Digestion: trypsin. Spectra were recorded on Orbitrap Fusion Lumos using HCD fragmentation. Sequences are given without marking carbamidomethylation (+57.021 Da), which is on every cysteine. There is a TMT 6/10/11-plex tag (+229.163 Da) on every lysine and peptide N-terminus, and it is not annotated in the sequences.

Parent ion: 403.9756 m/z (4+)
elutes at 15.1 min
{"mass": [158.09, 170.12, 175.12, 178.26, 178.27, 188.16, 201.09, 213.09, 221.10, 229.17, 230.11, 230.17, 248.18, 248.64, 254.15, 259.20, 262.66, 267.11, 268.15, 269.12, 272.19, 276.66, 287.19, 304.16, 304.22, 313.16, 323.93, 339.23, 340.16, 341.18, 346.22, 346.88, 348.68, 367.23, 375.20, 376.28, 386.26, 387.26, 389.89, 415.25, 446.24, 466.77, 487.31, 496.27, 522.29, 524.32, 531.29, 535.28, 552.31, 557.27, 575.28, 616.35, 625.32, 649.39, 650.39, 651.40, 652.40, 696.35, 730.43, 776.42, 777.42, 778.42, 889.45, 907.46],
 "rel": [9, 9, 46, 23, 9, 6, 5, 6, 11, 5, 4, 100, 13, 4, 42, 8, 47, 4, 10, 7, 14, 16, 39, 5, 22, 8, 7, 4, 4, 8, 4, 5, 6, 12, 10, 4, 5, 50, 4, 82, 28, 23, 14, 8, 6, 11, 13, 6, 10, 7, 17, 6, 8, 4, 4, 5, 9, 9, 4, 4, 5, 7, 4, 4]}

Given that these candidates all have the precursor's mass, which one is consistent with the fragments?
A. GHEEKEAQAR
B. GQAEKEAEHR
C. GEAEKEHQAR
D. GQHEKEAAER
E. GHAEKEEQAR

Answer: D

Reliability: confident
Assignments: y1-17 = 158.09; y1 = 175.12; int EA = 201.09; cleaved tag = 230.17; a1 = 259.20; int HE = 267.11; b3-17^2 = 268.15; b3^2 = 276.66; b1 = 287.19; y2 = 304.16; b4^2 = 341.18; b5^3 = 346.88; y3 = 375.20; a2 = 387.26; b6^3 = 389.89; b2 = 415.25; y4 = 446.24; y6^2 = 466.77; int EK = 487.31; y7-18^2 = 522.29; a3 = 524.32; y7^2 = 531.29; b3-17 = 535.28; b3 = 552.31; y5-18 = 557.27; y5 = 575.28; int EKE = 616.35